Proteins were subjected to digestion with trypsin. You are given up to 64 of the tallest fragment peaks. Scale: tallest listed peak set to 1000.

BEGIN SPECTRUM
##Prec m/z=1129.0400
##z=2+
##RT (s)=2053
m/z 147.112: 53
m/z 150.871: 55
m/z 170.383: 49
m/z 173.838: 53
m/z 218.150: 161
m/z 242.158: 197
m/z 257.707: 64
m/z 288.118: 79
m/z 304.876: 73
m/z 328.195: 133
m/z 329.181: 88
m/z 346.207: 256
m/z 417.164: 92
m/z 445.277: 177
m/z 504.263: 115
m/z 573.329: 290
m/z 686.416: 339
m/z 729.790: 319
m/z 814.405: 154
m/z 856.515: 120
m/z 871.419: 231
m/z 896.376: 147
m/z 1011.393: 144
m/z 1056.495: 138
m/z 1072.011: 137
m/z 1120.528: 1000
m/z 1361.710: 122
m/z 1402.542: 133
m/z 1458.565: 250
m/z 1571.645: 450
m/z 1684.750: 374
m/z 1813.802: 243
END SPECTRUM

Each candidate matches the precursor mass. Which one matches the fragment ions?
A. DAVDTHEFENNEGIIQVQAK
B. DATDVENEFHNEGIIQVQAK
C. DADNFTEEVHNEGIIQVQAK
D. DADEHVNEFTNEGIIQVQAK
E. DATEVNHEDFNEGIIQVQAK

Selected: E, DATEVNHEDFNEGIIQVQAK.

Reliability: confident
Peak annotations:
147.112  y1
218.150  y2
288.118  b3
328.195  y3-H2O
329.181  y3-NH3
346.207  y3
417.164  b4
445.277  y4
573.329  y5
686.416  y6
729.790  b13++
814.405  y14++
856.515  y8
871.419  y15++
896.376  b8
1011.393  b9
1120.528  precursor-NH3++
1361.710  y12
1458.565  b13
1571.645  b14
1684.750  b15